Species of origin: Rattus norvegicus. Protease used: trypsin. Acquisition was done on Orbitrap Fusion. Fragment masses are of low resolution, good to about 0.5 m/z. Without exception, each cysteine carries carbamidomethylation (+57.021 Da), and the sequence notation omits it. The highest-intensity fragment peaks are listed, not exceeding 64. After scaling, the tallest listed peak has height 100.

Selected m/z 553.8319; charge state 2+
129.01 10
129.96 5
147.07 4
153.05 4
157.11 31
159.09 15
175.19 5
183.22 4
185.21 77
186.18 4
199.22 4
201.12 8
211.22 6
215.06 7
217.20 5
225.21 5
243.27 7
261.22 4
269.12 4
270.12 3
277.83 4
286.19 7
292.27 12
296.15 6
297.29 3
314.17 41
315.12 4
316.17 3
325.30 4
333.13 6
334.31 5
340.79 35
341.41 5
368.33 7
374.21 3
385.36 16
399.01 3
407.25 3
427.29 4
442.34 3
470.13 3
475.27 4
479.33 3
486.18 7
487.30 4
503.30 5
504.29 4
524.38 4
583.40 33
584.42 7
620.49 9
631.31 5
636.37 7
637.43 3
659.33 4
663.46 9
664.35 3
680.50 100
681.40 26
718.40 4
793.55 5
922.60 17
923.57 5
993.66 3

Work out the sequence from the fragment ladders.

Given a precursor m/z of 553.8319 and a charge of 2+, the neutral mass equals 1105.649 Da.

With water plus a proton (19.018) as the starting point, the y ladder from the C-terminus reads:
y1 175.19: +156.17 = R
y3 385.36: +210.17 = a gap that may be L/I + P (this step gives no order)
y5 583.40: +198.04 = a gap that may be P + T, or V + V (this step gives no order)
y6 680.50: +97.10 = P
y7 793.55: +113.05 = L/I
y8 922.60: +129.05 = E
y9 993.66: +71.06 = A
From the last y ion to the whole peptide (MH+): 113.00 = L/I

Reading the b ions from the N-terminus, with a proton (1.007) as the start:
b2 185.21: +184.20 = a gap that may be A + L/I, or P + S (this step gives no order)
b3 314.17: +128.96 = E
b4 427.29: +113.12 = L/I
b5 524.38: +97.09 = P

Putting the steps together: LAELP{198.04}{210.17}R. This is not a full sequence. Mass does not tell L from I, so L stands for either.

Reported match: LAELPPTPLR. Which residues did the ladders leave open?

The gap of 198.04 is PT, calculated 198.100.
The gap of 210.17 is PL, calculated 210.137.
The peptide's calculated mass is 1105.650 Da.

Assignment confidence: firm, 99%
Marked peaks:
- a2, 157.11
- y1, 175.19
- b2, 185.21
- a3, 286.19
- y5^2+, 292.27
- b3-18, 296.15
- b3, 314.17
- y6^2+, 340.79
- y3-17, 368.33
- y3, 385.36
- b4, 427.29
- b5, 524.38
- y5, 583.40
- y5 isotope, 584.42
- y6-17, 663.46
- y6-17 isotope, 664.35
- y6, 680.50
- y6 isotope, 681.40
- y7, 793.55
- y8, 922.60
- y8 isotope, 923.57
- y9, 993.66